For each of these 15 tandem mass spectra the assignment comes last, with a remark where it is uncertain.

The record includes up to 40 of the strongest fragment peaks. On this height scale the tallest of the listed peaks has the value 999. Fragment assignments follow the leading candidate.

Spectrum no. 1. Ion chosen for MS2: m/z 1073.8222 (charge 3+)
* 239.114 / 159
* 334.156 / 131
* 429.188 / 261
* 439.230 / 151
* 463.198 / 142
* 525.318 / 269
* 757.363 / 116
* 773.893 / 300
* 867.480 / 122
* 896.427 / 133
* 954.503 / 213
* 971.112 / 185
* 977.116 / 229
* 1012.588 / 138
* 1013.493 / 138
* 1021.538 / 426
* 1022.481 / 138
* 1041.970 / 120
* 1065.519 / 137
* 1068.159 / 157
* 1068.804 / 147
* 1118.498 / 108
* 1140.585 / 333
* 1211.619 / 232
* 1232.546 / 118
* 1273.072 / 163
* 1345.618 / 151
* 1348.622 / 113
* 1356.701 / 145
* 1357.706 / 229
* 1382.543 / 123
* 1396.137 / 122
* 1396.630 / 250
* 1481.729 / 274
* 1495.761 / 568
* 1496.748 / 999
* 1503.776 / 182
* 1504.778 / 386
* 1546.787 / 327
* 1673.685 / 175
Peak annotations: none made
Best hit: no peptide assigned
Neutral mass: 3218.445 Da

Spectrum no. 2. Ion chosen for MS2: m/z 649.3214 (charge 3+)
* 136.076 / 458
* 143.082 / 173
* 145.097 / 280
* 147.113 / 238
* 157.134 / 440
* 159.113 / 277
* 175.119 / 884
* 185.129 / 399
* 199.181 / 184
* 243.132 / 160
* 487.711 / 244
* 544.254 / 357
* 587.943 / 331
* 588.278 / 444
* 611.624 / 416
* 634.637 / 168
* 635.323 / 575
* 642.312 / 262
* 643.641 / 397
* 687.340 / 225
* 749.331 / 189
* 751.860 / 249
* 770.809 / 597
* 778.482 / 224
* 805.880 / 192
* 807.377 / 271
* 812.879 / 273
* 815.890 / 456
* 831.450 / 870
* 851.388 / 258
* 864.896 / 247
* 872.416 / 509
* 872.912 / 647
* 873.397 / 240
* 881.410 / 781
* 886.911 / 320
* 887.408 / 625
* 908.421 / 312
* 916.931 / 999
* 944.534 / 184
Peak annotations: none made
Best hit: none found
Neutral mass: 1944.942 Da

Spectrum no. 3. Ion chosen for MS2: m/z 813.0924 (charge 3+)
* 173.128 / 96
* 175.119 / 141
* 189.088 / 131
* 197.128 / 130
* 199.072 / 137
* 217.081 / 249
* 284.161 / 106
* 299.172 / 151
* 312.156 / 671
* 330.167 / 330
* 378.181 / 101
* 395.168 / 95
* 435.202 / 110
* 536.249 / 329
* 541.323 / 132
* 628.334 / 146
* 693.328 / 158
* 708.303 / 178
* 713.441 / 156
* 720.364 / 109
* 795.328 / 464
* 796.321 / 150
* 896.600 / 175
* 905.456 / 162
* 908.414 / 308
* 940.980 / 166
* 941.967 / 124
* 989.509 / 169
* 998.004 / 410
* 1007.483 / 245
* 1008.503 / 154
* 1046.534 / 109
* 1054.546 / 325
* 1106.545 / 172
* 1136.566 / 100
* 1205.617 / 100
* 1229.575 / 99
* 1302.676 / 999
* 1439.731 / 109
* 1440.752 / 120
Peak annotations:
  378.181 y3 +C[+71.0371]GK
  435.202 y4 +G
  536.249 y5 +T
  708.303 y7 +GD
  795.328 y8 +S
  908.414 y9 +I
  1007.483 y10 +V
  1106.545 y11 +V
  1205.617 y12 +V
  1302.676 y13 +P
  1439.731 y14 +H
  720.364 y14 2+
  905.456 y17 2+ +IEQ
  940.980 y18 2+ +A
  998.004 y19 2+ +N
  1054.546 y20 2+ +L
  217.081 b2 +DT
  330.167 b3 +I
  628.334 b6 +LNA
  199.072 b2-H2O
  312.156 b3-H2O
  189.088 a2
  197.128 internal-PV
  299.172 internal-LNA
  395.168 internal-EQH
Best hit: DTILNAIEQHPVVVISGDTGC[+71.0371]GK
P(correct): 0.75
Alternatives: something unlisted [0.25]
Neutral mass: 2436.255 Da

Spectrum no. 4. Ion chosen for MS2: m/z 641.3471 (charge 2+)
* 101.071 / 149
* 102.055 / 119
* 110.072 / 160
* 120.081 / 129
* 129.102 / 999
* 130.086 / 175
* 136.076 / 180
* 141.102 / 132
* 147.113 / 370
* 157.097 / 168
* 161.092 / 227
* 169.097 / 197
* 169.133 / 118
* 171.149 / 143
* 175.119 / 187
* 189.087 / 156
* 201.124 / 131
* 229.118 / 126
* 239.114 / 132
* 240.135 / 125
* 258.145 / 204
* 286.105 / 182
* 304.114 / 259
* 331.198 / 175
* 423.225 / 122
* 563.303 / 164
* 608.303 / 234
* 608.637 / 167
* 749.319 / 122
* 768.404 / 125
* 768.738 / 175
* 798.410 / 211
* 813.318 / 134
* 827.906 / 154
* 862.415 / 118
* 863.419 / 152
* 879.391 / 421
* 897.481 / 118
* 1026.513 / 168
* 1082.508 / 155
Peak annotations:
  147.113 y1 +K
  798.410 y6
  897.481 y7 +V
  1026.513 y8 +E
  563.303 y9 2+ +V
  157.097 b2 +GV
  130.086 y1-NH3
  258.145 y2-NH3
  129.102 a2
  101.071 immonium Q
  102.055 immonium E
  110.072 immonium H
Best hit: GVVEVTH[+57.0215]DLQK
P(correct): 0.55
Alternatives: GVVEVTHD[+57.0215]LQK [0.15]; something unlisted [0.30]
Neutral mass: 1280.680 Da

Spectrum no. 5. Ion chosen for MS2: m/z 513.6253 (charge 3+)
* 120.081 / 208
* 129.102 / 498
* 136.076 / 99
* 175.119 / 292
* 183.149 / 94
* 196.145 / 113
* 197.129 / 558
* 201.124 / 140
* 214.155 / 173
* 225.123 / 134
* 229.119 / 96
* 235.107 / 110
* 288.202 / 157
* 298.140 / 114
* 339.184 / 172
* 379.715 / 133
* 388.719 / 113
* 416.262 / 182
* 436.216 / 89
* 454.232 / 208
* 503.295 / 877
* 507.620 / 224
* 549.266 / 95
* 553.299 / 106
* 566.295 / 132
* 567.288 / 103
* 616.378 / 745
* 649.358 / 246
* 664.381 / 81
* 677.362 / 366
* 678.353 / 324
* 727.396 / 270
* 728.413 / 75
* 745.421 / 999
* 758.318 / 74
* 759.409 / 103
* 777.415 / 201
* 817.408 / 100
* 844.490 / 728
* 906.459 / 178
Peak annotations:
  175.119 y1 +R
  288.202 y2 +L
  416.262 y3 +Q
  503.295 y4 +S
  616.378 y5 +L
  745.421 y6 +E
  844.490 y7 +V
  649.358 y11 2+
  225.123 b2-NH3
  549.266 b5-H2O
  677.362 b6-H2O
  678.353 b6-NH3
  339.184 b6-H2O 2+
  777.415 b7-NH3
  388.719 b7-H2O 2+
  906.459 b8-NH3
  553.299 b10-H2O 2+
  214.155 a2
  507.620 precursor-H2O 3+
  201.124 internal-LS
  229.119 internal-LD
  454.232 internal-DD[-18.0106]LK
Best hit: QLDD[-18.0106]LKVELSQLR
P(correct): 0.45
Alternatives: QLD[-18.0106]DLKVELSQLR [0.45]
Neutral mass: 1537.854 Da

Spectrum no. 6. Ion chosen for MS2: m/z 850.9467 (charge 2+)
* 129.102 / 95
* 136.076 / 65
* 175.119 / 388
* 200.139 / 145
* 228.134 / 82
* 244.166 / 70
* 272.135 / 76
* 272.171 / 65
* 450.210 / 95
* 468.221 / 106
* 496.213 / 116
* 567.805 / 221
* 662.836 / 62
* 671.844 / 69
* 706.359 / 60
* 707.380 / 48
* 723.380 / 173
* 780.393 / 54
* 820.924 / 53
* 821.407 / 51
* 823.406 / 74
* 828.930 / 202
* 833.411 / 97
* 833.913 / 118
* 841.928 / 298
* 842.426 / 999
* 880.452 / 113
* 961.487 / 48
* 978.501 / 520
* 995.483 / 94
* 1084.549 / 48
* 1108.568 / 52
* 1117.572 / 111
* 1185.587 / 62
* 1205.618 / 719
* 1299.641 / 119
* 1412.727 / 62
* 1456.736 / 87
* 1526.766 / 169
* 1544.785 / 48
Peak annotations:
  175.119 y1 +R
  780.393 y6
  978.501 y8 +PT
  567.805 y9 2+ +R
  228.134 b2 +NL
  723.380 b6
  1084.549 b9 +PTY
  1185.587 b10 +T
  1299.641 b11 +N
  1412.727 b12 +L
  1526.766 b13 +N
  272.135 y2-NH3
  961.487 y8-NH3
  1117.572 y9-NH3
  1456.736 y12-NH3
  706.359 b6-NH3
  200.139 a2
  841.928 precursor-H2O 2+
  842.426 precursor-NH3 2+
  136.076 immonium Y
Best hit: NLD[-18.0106]IERPTYTNLNR
P(correct): 0.65
Alternatives: NLDIE[-18.0106]RPTYTNLNR [0.25]
Neutral mass: 1699.879 Da

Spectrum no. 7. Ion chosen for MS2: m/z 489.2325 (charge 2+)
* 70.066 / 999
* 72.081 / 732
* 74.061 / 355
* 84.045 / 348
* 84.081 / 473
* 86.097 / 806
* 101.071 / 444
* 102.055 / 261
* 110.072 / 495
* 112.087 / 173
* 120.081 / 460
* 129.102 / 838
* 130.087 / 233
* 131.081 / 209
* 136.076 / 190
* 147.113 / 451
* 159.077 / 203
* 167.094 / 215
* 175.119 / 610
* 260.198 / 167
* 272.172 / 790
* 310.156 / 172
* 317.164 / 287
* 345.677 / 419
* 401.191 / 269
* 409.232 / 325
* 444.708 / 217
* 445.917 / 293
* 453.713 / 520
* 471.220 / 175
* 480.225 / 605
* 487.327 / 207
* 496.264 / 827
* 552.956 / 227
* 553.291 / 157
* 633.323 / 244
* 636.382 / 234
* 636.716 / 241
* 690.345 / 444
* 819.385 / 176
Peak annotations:
  175.119 y1 +R
  272.172 y2 +P
  409.232 y3 +H
  496.264 y4 +S
  633.323 y5 +H
  317.164 y5 2+
  690.345 y6 +G
  345.677 y6 2+
  819.385 y7 +E
  453.713 y8 2+ +S
  159.077 b2 +AS
  401.191 y7-H2O 2+
  444.708 y8-H2O 2+
  131.081 a2
  480.225 precursor-H2O 2+
  70.066 immonium P
  84.045 immonium E-H2O
  102.055 immonium E
  110.072 immonium H
  112.087 immonium R-NH3
Best hit: ASEGHSHPR
P(correct): 0.99
Modifications: none | Monoisotopic mass: 976.4475 Da | Bond coverage: 8 of 8 | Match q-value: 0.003 | Neutral mass: 976.450 Da | Order taken from the database: none

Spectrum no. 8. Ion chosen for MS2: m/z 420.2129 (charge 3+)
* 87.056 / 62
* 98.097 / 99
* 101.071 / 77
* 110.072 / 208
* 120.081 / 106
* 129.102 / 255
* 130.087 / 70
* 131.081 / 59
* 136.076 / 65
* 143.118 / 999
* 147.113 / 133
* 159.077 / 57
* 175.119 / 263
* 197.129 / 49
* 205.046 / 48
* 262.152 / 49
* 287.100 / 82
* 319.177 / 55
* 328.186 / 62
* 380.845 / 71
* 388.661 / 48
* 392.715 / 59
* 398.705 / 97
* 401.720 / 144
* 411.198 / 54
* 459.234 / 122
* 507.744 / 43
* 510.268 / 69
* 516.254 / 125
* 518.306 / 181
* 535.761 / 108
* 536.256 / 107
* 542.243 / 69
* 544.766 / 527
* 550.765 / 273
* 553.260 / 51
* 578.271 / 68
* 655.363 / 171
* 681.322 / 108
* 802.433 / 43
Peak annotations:
  175.119 y1 +R
  518.306 y4 +TNK
  655.363 y5 +H
  328.186 y5 2+
  802.433 y6 +F
  401.720 y6 2+
  459.234 y7 2+ +D
  516.254 y8 2+ +N
  544.766 y9 2+ +G
  319.177 y5-H2O 2+
  392.715 y6-H2O 2+
  507.744 y8-NH3 2+
  535.761 y9-H2O 2+
  536.256 y9-NH3 2+
  143.118 a1
  287.100 internal-GND
  87.056 immonium N
  110.072 immonium H
  120.081 immonium F
Best hit: [+57.0215]-LGNDFHTNKR
P(correct): 0.85
Alternatives: something unlisted [0.15]
Modifications: carbamidomethylation on the N-terminus | Monoisotopic mass: 1257.6214 Da | Bond coverage: 7 of 9 | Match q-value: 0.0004 | Neutral mass: 1257.617 Da | Order taken from the database: T7-K9

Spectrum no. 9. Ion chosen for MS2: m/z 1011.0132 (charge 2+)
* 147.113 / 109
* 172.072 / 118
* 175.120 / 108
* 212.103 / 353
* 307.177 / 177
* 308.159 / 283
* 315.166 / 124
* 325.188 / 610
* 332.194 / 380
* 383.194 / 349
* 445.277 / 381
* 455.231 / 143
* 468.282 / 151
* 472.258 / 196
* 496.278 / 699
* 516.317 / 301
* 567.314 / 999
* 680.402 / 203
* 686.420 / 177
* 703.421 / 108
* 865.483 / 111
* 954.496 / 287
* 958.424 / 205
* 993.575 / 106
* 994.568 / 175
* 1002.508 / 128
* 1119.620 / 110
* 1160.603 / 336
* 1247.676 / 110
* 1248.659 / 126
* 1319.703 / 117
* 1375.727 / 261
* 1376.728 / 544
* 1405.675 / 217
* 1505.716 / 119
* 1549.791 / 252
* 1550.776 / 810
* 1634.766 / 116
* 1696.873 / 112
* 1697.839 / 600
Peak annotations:
  147.113 y1 +K
  703.421 y5
  1247.676 y10
  1375.727 y12 +GA
  1549.791 y13 +C[+71.0371]
  212.103 b2 +NP
  325.188 b3 +L
  472.258 b4 +F
  307.177 b3-H2O
  308.159 b3-NH3
  455.231 b4-NH3
  1002.508 precursor-NH3 2+
Best hit: NPLFC[+71.0371]GAENTSLWELKK
P(correct): 0.40
Alternatives: something unlisted [0.60]
Neutral mass: 2020.012 Da

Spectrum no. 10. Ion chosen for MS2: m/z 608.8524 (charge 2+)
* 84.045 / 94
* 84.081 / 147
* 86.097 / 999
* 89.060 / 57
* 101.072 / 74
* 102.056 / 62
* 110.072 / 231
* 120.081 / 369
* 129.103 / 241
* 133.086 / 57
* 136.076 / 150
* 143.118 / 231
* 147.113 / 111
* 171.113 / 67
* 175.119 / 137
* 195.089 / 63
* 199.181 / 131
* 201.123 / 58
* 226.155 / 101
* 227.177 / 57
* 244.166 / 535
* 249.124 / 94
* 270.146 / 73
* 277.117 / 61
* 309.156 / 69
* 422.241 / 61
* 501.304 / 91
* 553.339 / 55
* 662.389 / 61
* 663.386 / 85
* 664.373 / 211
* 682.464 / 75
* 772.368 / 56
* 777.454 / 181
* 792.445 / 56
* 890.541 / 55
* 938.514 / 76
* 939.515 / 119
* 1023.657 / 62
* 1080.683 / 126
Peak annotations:
  147.113 y1 +K
  244.166 y2 +P
  501.304 y5 +GSI
  664.373 y6 +Y
  777.454 y7 +L
  890.541 y8 +L
  171.113 b2 +GL
  553.339 b6
  129.103 y1-H2O
  226.155 y2-H2O
  309.156 b4-H2O
  422.241 b5-H2O
  143.118 a2
  199.181 internal-LL-CO
  201.123 internal-LS
  227.177 internal-LL
  270.146 internal-LSS[-18.0106]
  84.081 immonium K-NH3
  86.097 immonium L/I
  136.076 immonium Y
Best hit: GLSS[-18.0106]LLYGSIPK
P(correct): 0.45
Alternatives: GLS[-18.0106]SLLYGSIPK [0.45]
Neutral mass: 1215.690 Da

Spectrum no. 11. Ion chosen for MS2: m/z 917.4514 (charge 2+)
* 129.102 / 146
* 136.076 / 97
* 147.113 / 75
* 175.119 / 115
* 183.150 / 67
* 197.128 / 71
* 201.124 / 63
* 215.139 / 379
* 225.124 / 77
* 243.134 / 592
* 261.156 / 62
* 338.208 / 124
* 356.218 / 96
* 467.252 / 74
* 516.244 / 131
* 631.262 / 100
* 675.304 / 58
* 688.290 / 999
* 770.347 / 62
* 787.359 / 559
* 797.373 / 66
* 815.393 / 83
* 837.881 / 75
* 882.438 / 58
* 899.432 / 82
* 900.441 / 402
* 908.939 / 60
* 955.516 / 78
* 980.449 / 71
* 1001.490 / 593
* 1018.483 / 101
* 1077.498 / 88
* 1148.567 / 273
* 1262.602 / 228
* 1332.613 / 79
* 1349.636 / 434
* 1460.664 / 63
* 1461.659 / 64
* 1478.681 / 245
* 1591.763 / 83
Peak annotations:
  147.113 y1 +K
  261.156 y2 +N
  516.244 y5 +D[-18.0106]GT
  688.290 y7 +GD
  787.359 y8 +V
  900.441 y9 +L
  1001.490 y10 +T
  1148.567 y11 +F
  1262.602 y12 +N
  1349.636 y13 +S
  1478.681 y14 +E
  1591.763 y15 +L
  243.134 b2 +EL
  356.218 b3 +L
  129.102 y1-H2O
  882.438 y9-H2O
  1332.613 y13-NH3
  1460.664 y14-H2O
  1461.659 y14-NH3
  225.124 b2-H2O
  338.208 b3-H2O
  467.252 b4-H2O
  815.393 b7-H2O
  215.139 a2
  908.939 precursor-NH3 2+
Best hit: ELLESNFTLVGDD[-18.0106]GTNK
P(correct): 0.50
Alternatives: ELLESNFTLVGDDGT[-18.0106]NK [0.40]; something unlisted [0.10]
Neutral mass: 1832.888 Da

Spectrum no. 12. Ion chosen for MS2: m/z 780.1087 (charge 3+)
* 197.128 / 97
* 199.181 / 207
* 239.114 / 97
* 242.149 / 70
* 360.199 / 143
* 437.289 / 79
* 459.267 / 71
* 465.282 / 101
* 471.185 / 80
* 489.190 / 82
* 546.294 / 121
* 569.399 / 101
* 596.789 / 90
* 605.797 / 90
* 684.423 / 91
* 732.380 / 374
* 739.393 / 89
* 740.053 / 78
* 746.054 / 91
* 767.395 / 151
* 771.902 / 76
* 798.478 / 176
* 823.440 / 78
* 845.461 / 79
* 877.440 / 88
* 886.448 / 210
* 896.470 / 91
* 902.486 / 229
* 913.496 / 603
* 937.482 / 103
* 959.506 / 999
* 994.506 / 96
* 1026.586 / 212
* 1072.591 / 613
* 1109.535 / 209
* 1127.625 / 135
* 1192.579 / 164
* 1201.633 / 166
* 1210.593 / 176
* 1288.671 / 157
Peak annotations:
  360.199 y3 +GQR
  459.267 y4 +V
  546.294 y5 +S
  732.380 y6 +W
  845.461 y7 +I
  902.486 y8 +G
  959.506 y9 +G
  1072.591 y10 +L
  1201.633 y11 +E
  1288.671 y12 +S
Best hit: RIPPAIKSANSELGGIWSVGQR with an M+2 precursor
P(correct): 0.85
Alternatives: something unlisted [0.15]
Modifications: none | Monoisotopic mass: 2335.2761 Da | Bond coverage: 10 of 21 | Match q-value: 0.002 | Neutral mass: 2337.304 Da (M+2 peak) | Order taken from the database: R1-N10, G20-R22

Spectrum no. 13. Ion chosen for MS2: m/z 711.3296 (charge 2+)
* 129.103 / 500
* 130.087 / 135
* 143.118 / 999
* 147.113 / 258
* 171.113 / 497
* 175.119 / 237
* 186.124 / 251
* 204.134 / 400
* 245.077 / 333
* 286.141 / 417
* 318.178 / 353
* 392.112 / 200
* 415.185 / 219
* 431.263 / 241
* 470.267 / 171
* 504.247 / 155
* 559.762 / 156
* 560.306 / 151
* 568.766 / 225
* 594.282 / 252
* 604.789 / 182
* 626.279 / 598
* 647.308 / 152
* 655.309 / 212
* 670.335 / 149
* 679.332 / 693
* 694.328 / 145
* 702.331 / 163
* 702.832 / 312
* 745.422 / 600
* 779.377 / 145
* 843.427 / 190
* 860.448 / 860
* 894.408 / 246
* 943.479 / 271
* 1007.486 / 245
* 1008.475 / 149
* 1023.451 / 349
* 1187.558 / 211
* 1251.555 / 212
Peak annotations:
  147.113 y1 +K
  204.134 y2 +G
  318.178 y3 +N
  431.263 y4 +L
  560.306 y5 +E
  745.422 y7 +GK
  860.448 y8 +N[+0.9840]
  1007.486 y9 +M[+15.9949]
  504.247 y9 2+
  568.766 y10 2+ +E
  1251.555 y11 +D
  626.279 y11 2+
  171.113 b2 +AV
  286.141 b3 +D
  415.185 b4 +E
  129.103 y1-H2O
  130.087 y1-NH3
  186.124 y2-H2O
  843.427 y8-NH3
  559.762 y10-H2O 2+
  1187.558 y11-CH4SO
  594.282 y11-CH4SO 2+
  143.118 a2
  679.332 precursor-CH4SO 2+
  702.331 precursor-H2O 2+
  245.077 internal-DE
  392.112 internal-DEM[+15.9949]
Best hit: AVDEM[+15.9949]N[+0.9840]GKELNGK
P(correct): 0.99
Modifications: oxidation on M5 and deamidation on N6 | Monoisotopic mass: 1420.6504 Da | Bond coverage: 10 of 12 | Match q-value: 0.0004 | Neutral mass: 1420.645 Da | Order taken from the database: A1-V2, G7-K8

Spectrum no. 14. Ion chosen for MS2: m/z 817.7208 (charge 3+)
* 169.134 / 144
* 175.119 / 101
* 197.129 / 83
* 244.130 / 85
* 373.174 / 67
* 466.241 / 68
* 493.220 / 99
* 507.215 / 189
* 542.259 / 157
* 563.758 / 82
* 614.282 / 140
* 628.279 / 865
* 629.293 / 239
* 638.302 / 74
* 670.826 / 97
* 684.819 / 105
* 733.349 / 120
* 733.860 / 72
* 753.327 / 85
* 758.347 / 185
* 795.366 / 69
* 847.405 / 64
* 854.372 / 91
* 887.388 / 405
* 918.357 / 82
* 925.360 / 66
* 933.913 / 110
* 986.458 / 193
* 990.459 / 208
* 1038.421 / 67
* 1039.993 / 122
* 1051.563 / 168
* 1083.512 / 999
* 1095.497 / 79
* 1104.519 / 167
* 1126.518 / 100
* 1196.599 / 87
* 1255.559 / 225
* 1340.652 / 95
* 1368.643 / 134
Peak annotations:
  175.119 y1 +R
  466.241 y4 +SFG
  758.347 y6 +EY
  887.388 y7 +E
  986.458 y8 +V
  1083.512 y9 +P
  542.259 y9 2+
  1196.599 y10 +I
  933.913 y15 2+
  990.459 y16 2+ +L
  1039.993 y17 2+ +V
  1104.519 y18 2+ +E
  244.130 b3 +SGV
  373.174 b4 +E
  1126.518 b10
  1255.559 b11 +E
  1368.643 b12 +I
  1095.497 y18-H2O 2+
  169.134 internal-PV-CO
  197.129 internal-PV
Best hit: SGVEVLFNELEIPVEEYSFGR, carrying a calcium ion in place of two protons (+37.947 Da) at an undetermined site
P(correct): 0.90
Neutral mass: 2450.141 Da

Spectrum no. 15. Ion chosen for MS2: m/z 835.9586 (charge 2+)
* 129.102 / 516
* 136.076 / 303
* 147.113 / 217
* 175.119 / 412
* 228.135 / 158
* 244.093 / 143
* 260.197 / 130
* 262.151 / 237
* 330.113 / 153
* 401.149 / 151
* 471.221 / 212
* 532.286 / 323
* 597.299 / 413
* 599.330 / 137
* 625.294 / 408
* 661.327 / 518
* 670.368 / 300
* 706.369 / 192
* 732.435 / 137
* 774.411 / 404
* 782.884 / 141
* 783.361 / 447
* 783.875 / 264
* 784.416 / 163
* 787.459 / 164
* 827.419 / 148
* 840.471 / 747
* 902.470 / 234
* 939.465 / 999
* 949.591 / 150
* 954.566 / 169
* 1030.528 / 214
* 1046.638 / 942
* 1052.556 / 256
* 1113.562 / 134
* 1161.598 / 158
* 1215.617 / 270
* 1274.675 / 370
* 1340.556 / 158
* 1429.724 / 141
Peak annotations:
  147.113 y1 +K
  260.197 y2 +I
  949.591 y9
  1046.638 y10 +P
  625.294 b6
  1161.598 b12
  1274.675 b13 +L
  706.369 b14 2+ +H
  129.102 y1-H2O
  597.299 a6
Best hit: SITDAHPPGTAILHIK
P(correct): 0.80
Alternatives: something unlisted [0.20]
Neutral mass: 1669.903 Da

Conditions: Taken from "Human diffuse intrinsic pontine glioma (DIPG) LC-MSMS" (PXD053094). Taxon: Homo sapiens. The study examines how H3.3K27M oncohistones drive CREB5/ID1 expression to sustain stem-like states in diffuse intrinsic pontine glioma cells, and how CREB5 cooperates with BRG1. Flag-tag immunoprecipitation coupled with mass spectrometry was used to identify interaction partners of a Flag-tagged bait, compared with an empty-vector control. Recorded for this sample: material: anti-Flag immunoprecipitate from whole-cell lysate; extract: Flag affinity pull-down, SDS-PAGE gel bands. Peptides were generated by digestion with trypsin. Spectra from Q Exactive HF, fragmentation method HCD.